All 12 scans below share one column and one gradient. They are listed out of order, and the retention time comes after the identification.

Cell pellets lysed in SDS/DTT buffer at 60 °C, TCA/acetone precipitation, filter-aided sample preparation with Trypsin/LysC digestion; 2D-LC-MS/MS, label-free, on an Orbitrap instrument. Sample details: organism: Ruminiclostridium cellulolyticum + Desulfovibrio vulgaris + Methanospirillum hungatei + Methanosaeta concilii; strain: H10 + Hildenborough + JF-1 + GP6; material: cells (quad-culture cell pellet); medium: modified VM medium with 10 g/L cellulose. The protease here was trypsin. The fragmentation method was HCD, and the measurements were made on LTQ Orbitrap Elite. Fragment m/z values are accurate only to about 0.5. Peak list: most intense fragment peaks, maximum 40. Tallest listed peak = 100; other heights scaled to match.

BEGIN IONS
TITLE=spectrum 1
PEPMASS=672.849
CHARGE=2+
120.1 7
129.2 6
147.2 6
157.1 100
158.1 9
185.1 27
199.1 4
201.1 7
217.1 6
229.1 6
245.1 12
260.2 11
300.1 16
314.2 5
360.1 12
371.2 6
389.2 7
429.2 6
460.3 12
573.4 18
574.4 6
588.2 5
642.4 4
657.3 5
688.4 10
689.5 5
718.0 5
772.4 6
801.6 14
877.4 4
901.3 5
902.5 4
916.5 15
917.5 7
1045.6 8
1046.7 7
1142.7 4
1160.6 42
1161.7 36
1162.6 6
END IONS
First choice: AIDEDLDLAEIK
Match confidence: very strong
Peaks accounted for: 147.2 -> y1, 260.2 -> y2, 389.2 -> y3, 460.3 -> y4, 573.4 -> y5, 688.4 -> y6, 801.6 -> y7, 916.5 -> y8, 1045.6 -> y9, 1160.6 -> y10, 185.1 -> b2, 300.1 -> b3, 429.2 -> b4, 657.3 -> b6, 772.4 -> b7, 129.2 -> y1-H2O, 371.2 -> y3-H2O, 1142.7 -> y10-H2O, 157.1 -> a2, 574.4 -> y5 isotope, 689.5 -> y6 isotope, 917.5 -> y8 isotope, 1161.7 -> y10 isotope
Recorded at 40.7 min

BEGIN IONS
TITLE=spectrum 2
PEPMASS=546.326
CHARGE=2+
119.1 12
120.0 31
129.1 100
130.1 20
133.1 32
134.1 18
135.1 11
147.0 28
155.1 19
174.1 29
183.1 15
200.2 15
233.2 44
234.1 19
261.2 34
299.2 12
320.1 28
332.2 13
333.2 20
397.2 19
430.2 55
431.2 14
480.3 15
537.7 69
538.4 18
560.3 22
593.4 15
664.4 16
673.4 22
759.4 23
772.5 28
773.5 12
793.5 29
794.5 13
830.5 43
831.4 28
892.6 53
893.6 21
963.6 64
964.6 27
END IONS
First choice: KAVEALFSVK
Match confidence: very strong
Peaks accounted for: 147.0 -> y1, 333.2 -> y3, 480.3 -> y4, 593.4 -> y5, 664.4 -> y6, 793.5 -> y7, 397.2 -> y7(2+), 892.6 -> y8, 963.6 -> y9, 200.2 -> b2, 299.2 -> b3, 759.4 -> b7, 129.1 -> y1-H2O, 183.1 -> b2-NH3, 537.7 -> parent-H2O(2+), 120.0 -> immonium F, 794.5 -> y7 isotope, 893.6 -> y8 isotope, 964.6 -> y9 isotope
Recorded at 31.0 min

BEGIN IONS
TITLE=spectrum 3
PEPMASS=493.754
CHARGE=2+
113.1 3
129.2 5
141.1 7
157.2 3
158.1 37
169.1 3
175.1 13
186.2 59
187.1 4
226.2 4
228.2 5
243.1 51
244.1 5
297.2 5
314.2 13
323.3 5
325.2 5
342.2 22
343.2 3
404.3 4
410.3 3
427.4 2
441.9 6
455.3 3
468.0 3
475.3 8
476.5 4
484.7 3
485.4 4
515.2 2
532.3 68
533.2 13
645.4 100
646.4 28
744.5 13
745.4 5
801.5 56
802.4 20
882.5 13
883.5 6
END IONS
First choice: NAGVLGANDR
Match confidence: very strong
Peaks accounted for: 175.1 -> y1, 404.3 -> y3, 475.3 -> y4, 532.3 -> y5, 645.4 -> y6, 323.3 -> y6(2+), 744.5 -> y7, 801.5 -> y8, 186.2 -> b2, 243.1 -> b3, 342.2 -> b4, 455.3 -> b5, 157.2 -> y1-H2O, 515.2 -> y5-NH3, 169.1 -> b2-NH3, 226.2 -> b3-NH3, 325.2 -> b4-NH3, 158.1 -> a2, 314.2 -> a4, 533.2 -> y5 isotope, 646.4 -> y6 isotope, 745.4 -> y7 isotope, 802.4 -> y8 isotope
Recorded at 12.0 min

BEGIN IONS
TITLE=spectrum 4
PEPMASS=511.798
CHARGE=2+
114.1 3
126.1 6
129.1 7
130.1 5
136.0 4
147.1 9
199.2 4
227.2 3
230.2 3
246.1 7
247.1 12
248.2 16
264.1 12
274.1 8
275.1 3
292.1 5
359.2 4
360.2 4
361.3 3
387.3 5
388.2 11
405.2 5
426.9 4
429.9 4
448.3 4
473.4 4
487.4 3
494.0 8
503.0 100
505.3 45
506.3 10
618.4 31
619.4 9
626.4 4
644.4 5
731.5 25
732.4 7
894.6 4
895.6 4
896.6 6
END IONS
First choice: QYLLGSITK
Match confidence: very strong
Peaks accounted for: 147.1 -> y1, 248.2 -> y2, 361.3 -> y3, 448.3 -> y4, 505.3 -> y5, 618.4 -> y6, 731.5 -> y7, 894.6 -> y8, 292.1 -> b2, 405.2 -> b3, 129.1 -> y1-H2O, 230.2 -> y2-H2O, 487.4 -> y5-H2O, 274.1 -> b2-H2O, 387.3 -> b3-H2O, 388.2 -> b3-NH3, 644.4 -> b6-H2O, 264.1 -> a2, 503.0 -> parent-H2O(2+), 136.0 -> immonium Y, 506.3 -> y5 isotope, 619.4 -> y6 isotope, 732.4 -> y7 isotope
Recorded at 31.2 min

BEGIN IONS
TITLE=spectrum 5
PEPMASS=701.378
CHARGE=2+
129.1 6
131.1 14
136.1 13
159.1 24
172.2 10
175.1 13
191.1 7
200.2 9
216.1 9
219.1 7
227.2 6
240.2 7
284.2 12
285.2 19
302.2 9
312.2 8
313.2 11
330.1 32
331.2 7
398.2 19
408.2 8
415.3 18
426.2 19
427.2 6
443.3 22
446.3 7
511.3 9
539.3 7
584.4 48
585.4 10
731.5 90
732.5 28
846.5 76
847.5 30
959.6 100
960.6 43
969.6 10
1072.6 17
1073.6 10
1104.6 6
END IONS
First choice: SAGNILDFPNVVR
Match confidence: very strong
Peaks accounted for: 175.1 -> y1, 584.4 -> y5, 731.5 -> y6, 846.5 -> y7, 959.6 -> y8, 1072.6 -> y9, 159.1 -> b2, 216.1 -> b3, 330.1 -> b4, 443.3 -> b5, 312.2 -> b4-H2O, 313.2 -> b4-NH3, 426.2 -> b5-NH3, 539.3 -> b6-NH3, 131.1 -> a2, 302.2 -> a4, 415.3 -> a5, 427.2 -> b5-NH3 isotope, 585.4 -> y5 isotope, 732.5 -> y6 isotope, 847.5 -> y7 isotope, 960.6 -> y8 isotope, 1073.6 -> y9 isotope
Recorded at 46.1 min

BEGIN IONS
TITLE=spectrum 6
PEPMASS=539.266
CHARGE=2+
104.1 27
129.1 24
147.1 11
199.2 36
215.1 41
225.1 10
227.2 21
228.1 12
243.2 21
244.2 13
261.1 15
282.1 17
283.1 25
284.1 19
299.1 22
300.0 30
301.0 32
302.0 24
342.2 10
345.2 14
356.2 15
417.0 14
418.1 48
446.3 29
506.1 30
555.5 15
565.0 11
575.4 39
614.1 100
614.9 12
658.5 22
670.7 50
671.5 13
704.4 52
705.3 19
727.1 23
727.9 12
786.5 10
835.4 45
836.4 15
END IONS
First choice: ELMEETGLR
Match confidence: very strong
Peaks accounted for: 345.2 -> y3, 446.3 -> y4, 575.4 -> y5, 704.4 -> y6, 835.4 -> y7, 418.1 -> y7(2+), 243.2 -> b2, 225.1 -> b2-H2O, 356.2 -> b3-H2O, 215.1 -> a2, 104.1 -> immonium M, 705.3 -> y6 isotope, 836.4 -> y7 isotope
Recorded at 24.1 min

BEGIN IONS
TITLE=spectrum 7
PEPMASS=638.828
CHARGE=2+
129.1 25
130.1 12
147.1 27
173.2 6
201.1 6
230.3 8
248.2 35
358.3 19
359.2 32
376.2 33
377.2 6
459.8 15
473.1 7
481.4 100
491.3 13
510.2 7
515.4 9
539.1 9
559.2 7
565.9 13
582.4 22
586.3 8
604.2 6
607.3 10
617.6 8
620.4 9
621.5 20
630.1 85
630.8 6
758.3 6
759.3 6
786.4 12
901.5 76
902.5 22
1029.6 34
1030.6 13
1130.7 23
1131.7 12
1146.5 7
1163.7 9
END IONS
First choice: LSDSRNIDQTK
Match confidence: very strong
Peaks accounted for: 147.1 -> y1, 248.2 -> y2, 376.2 -> y3, 491.3 -> y4, 604.2 -> y5, 481.4 -> y8(2+), 539.1 -> y9(2+), 1163.7 -> y10, 582.4 -> y10(2+), 201.1 -> b2, 559.2 -> b5, 786.4 -> b7, 901.5 -> b8, 1029.6 -> b9, 515.4 -> b9(2+), 1130.7 -> b10, 565.9 -> b10(2+), 129.1 -> y1-H2O, 358.3 -> y3-H2O, 473.1 -> y4-H2O, 586.3 -> y5-H2O, 1146.5 -> y10-NH3, 173.2 -> a2, 630.1 -> parent-H2O(2+), 630.8 -> parent-NH3(2+), 377.2 -> y3 isotope, 902.5 -> b8 isotope, 1030.6 -> b9 isotope, 1131.7 -> b10 isotope
Recorded at 10.1 min

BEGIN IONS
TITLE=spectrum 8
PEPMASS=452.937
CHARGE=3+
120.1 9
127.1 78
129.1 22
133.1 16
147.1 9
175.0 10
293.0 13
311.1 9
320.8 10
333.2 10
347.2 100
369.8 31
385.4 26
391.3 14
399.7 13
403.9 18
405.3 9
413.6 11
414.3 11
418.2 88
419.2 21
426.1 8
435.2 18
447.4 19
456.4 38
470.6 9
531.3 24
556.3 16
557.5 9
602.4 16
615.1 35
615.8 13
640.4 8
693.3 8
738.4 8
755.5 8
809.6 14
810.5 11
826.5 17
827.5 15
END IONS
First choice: KLRIEDALAATR
Match confidence: very strong
Peaks accounted for: 175.0 -> y1, 347.2 -> y3, 418.2 -> y4, 531.3 -> y5, 602.4 -> y6, 615.1 -> y11(2+), 640.4 -> b5, 320.8 -> b5(2+), 755.5 -> b6, 826.5 -> b7, 413.6 -> b7(2+), 470.6 -> b8(2+), 419.2 -> y4 isotope
Recorded at 51.6 min

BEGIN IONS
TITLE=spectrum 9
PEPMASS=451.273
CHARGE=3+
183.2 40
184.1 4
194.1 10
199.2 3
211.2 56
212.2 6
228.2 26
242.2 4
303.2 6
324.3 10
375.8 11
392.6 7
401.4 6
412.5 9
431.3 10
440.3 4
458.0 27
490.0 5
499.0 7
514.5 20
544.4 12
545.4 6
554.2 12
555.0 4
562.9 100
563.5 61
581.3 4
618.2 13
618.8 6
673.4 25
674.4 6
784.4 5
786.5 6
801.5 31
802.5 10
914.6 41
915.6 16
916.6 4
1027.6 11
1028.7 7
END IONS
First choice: VQPLLQEIQRK
Match confidence: very strong
Peaks accounted for: 303.2 -> y2, 431.3 -> y3, 544.4 -> y4, 673.4 -> y5, 801.5 -> y6, 401.4 -> y6(2+), 914.6 -> y7, 458.0 -> y7(2+), 1027.6 -> y8, 514.5 -> y8(2+), 562.9 -> y9(2+), 375.8 -> y9(3+), 228.2 -> b2, 784.4 -> y6-NH3, 674.4 -> y5 isotope, 802.5 -> y6 isotope, 915.6 -> y7 isotope, 1028.7 -> y8 isotope
Recorded at 26.6 min

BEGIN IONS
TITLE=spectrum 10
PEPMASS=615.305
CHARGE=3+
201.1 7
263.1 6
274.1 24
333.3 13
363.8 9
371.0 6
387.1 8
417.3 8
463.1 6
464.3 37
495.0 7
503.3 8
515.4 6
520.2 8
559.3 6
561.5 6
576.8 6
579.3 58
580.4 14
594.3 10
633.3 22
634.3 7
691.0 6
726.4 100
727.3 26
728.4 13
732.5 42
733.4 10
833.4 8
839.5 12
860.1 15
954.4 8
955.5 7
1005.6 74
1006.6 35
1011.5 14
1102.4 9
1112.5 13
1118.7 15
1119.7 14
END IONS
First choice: KGYNGLVTGDIFDMSAR
Match confidence: very strong
Peaks accounted for: 333.3 -> y3, 464.3 -> y4, 579.3 -> y5, 726.4 -> y6, 363.8 -> y6(2+), 839.5 -> y7, 954.4 -> y8, 1011.5 -> y9, 1112.5 -> y10, 520.2 -> b5, 732.5 -> b7, 833.4 -> b8, 417.3 -> b8(2+), 1005.6 -> b10, 1118.7 -> b11, 691.0 -> b13(2+), 503.3 -> b10(2+) or b5-NH3, 633.3 -> b6 or b12(2+), 580.4 -> y5 isotope, 727.3 -> y6 isotope, 733.4 -> b7 isotope, 1006.6 -> b10 isotope
Recorded at 50.6 min

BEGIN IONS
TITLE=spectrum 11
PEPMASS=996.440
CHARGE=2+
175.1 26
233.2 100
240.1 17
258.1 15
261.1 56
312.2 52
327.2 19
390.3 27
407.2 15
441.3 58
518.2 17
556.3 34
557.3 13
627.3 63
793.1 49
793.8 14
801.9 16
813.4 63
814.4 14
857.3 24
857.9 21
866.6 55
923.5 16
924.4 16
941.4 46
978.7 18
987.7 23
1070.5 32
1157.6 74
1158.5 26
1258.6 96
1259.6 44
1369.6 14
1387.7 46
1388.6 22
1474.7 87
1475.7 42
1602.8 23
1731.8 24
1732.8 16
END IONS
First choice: FIEQSETSEQWADEHR
Match confidence: very strong
Peaks accounted for: 175.1 -> y1, 312.2 -> y2, 441.3 -> y3, 556.3 -> y4, 627.3 -> y5, 813.4 -> y6, 941.4 -> y7, 1070.5 -> y8, 1157.6 -> y9, 1258.6 -> y10, 1387.7 -> y11, 1474.7 -> y12, 1602.8 -> y13, 801.9 -> y13(2+), 1731.8 -> y14, 866.6 -> y14(2+), 261.1 -> b2, 390.3 -> b3, 518.2 -> b4, 1369.6 -> y11-H2O, 857.3 -> y14-H2O(2+), 233.2 -> a2, 987.7 -> parent-H2O(2+), 557.3 -> y4 isotope, 814.4 -> y6 isotope, 1158.5 -> y9 isotope, 1259.6 -> y10 isotope, 1388.6 -> y11 isotope, 1475.7 -> y12 isotope, 1732.8 -> y14 isotope
Recorded at 25.3 min

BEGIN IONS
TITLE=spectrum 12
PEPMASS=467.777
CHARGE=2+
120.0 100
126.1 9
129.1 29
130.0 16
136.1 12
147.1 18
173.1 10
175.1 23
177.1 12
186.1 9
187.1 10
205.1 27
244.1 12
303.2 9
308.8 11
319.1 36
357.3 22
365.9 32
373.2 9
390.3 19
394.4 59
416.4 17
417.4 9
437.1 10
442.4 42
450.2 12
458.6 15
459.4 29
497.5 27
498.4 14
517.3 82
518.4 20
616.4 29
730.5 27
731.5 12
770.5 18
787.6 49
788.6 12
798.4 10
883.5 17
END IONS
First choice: FGNVTLKR
Match confidence: very strong
Peaks accounted for: 175.1 -> y1, 303.2 -> y2, 416.4 -> y3, 517.3 -> y4, 616.4 -> y5, 308.8 -> y5(2+), 730.5 -> y6, 365.9 -> y6(2+), 787.6 -> y7, 394.4 -> y7(2+), 205.1 -> b2, 319.1 -> b3, 187.1 -> b2-H2O, 177.1 -> a2, 518.4 -> y4 isotope, 731.5 -> y6 isotope, 788.6 -> y7 isotope
Recorded at 14.5 min